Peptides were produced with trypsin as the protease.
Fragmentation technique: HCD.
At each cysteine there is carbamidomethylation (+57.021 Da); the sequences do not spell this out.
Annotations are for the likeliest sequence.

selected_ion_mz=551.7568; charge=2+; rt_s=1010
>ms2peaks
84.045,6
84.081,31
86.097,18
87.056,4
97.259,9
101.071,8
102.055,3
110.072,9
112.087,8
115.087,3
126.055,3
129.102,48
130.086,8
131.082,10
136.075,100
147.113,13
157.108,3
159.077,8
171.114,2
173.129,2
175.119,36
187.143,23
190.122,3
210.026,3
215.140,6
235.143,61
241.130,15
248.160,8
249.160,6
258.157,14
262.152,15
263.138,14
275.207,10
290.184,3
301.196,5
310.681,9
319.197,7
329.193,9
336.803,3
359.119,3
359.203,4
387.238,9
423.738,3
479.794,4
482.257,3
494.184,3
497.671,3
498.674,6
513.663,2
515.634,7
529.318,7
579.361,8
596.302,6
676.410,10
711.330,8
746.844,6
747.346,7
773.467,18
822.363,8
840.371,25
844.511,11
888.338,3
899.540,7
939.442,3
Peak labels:
| m/z | ion |
|---|---|
| 84.05 | immonium E-H2O |
| 84.08 | immonium K-NH3 |
| 87.06 | immonium N |
| 102.06 | immonium E |
| 129.10 | y1-H2O |
| 130.09 | y1-NH3 |
| 136.08 | immonium Y |
| 147.11 | y1 |
| 235.14 | a2 |
| 263.14 | b2 |
| 319.20 | y3 |
| 359.12 | internal-EDN |
| 482.26 | y4 |
| 494.18 | internal-DNYT |
| 596.30 | y5 |
| 711.33 | y6 |
| 822.36 | y7-H2O |
| 840.37 | y7 |
| 939.44 | y8 |
Best match: YVEDNYTAK (confidence 98%)
Modified residues: none; Monoisotopic mass: 1101.4979 Da; Precursor mass error: +1.1 ppm; Matched intensity: 49%; Cleavages seen: 7 of 8; Observed mass: 1101.499 Da; Order not shown by the fragments: T7-A8